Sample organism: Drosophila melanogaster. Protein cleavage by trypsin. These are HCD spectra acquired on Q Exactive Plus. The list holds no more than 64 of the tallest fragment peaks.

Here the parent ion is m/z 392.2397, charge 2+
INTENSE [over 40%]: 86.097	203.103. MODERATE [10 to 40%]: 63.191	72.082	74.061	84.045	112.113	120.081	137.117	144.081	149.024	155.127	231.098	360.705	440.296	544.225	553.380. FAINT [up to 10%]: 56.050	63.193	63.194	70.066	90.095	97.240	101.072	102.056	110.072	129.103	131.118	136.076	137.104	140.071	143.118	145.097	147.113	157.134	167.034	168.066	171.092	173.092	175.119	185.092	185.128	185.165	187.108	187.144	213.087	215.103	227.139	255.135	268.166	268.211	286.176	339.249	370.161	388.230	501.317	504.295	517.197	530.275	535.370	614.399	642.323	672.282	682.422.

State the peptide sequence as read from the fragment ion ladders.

Precursor record: m/z 392.2397 | charge 2+ | neutral mass 782.465 Da.

y ladder, read from the C-terminal end, beginning with water plus a proton (19.018):
y1 155.127: +136.109 = K(+8.01)
y2 268.211: +113.084 = L/I
y3 339.249: +71.038 = A
y4 440.296: +101.047 = T
y5 553.380: +113.084 = L/I
y6 682.422: +129.042 = E
Gap from the last y ion to MH+: 101.05 = T

Assigned peptide TELTALK(+8.01), theoretical mass 782.463 Da. Note that the steps do not separate L from I.

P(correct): 99%
Ion assignments: 155.127 is y1, 268.211 is y2, 339.249 is y3, 440.296 is y4, 553.380 is y5, 682.422 is y6, 231.098 is b2, 137.117 is y1-H2O, 535.370 is y5-H2O, 213.087 is b2-H2O, 74.061 is a1, 203.103 is a2, 145.097 is int(TA-CO), 157.134 is int(AL-CO), 173.092 is int(TA), 185.128 is int(AL), 268.166 is int(LTA-H2O), 286.176 is int(LTA), 84.045 is Imm-E-H2O, 86.097 is Imm-L/I, 102.056 is Imm-E